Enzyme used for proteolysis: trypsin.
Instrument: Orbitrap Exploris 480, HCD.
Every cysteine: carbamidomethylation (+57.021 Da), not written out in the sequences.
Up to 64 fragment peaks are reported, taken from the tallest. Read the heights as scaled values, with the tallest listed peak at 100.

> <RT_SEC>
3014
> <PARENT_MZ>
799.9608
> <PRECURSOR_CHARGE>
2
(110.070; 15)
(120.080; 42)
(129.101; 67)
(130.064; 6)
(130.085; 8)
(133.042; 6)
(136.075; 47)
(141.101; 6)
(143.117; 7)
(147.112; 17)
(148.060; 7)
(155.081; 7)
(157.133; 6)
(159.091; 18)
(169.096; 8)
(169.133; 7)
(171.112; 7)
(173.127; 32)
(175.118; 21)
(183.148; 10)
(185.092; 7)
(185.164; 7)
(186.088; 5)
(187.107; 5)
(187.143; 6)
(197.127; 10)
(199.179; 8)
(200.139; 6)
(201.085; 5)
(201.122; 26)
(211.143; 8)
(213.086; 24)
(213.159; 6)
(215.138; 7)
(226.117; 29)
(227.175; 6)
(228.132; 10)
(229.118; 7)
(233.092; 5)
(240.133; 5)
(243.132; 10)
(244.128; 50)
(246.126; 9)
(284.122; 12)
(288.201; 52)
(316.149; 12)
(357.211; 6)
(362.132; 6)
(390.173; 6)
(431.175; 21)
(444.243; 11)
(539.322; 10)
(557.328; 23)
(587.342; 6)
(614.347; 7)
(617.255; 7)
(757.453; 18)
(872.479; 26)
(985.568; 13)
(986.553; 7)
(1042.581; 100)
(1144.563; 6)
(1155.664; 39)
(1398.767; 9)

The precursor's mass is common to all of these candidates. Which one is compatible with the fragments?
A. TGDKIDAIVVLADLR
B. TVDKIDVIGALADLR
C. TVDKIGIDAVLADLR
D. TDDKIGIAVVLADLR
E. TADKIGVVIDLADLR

(C)

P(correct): 0.99
Peaks accounted for: y1 at 175.118, y2 at 288.201, y5 at 587.342, y7 at 757.453, y8 at 872.479, y9 at 985.568, y10 at 1042.581, y11 at 1155.664, b2 at 201.122, b3 at 316.149, b4 at 444.243, b5 at 557.328, b6 at 614.347, b5-H2O at 539.322, a2 at 173.127, DKI internal at 357.211